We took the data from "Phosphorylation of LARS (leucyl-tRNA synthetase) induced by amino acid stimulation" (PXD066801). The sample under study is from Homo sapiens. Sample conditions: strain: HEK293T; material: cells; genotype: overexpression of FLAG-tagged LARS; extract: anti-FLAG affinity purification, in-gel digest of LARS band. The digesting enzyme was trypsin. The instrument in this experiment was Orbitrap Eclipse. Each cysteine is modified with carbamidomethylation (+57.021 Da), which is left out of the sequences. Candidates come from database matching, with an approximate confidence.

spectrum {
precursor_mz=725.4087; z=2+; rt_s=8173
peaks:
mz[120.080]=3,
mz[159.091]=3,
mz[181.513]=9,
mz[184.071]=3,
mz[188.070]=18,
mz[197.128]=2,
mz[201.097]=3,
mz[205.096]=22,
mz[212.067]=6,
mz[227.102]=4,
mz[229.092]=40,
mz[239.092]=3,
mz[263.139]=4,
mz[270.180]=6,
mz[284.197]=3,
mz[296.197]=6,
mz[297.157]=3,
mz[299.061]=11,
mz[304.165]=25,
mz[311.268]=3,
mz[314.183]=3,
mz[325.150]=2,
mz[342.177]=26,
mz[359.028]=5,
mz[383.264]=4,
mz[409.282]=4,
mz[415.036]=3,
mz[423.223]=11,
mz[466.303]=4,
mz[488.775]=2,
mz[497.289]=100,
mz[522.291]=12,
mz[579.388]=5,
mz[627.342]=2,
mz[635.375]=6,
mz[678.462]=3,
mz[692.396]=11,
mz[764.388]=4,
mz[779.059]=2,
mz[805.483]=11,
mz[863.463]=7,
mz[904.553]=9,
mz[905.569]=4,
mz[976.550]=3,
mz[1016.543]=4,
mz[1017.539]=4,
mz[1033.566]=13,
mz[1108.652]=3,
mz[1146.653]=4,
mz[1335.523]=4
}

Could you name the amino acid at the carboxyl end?
It is tryptophan (W).

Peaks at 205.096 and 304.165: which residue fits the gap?
A residue mass of 99.068, that of valine (V), matches the observed gap of 99.069.

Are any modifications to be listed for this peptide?
None to report.

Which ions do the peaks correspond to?
- 205.096: y1+
- 304.165: y2+
- 1108.652: y10+
- 229.092: b2+
- 342.177: b3+
- 764.388: b7+
- 863.463: b8+
- 976.550: b9+
- 1033.566: b10+
- 1146.653: b11+
- 212.067: b2-NH3+
- 325.150: b3-NH3+
- 1016.543: b10-NH3+
- 201.097: a2+
- 314.183: a3+
- 270.180: internal-VIG
- 284.197: internal-IGI
- 296.197: internal-PVV
- 383.264: internal-VIGI
- 409.282: internal-PVVI
- 423.223: internal-PEPV
- 466.303: internal-PVVIG
- 522.291: internal-PEPVV
- 579.388: internal-PVVIGI
- 635.375: internal-PEPVVI
- 159.091: immonium W
- 1017.539: b10-NH3+ M+1

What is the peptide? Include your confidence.
NNIPEPVVIGIVW (99%)

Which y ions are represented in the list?
y1, y2 and y10.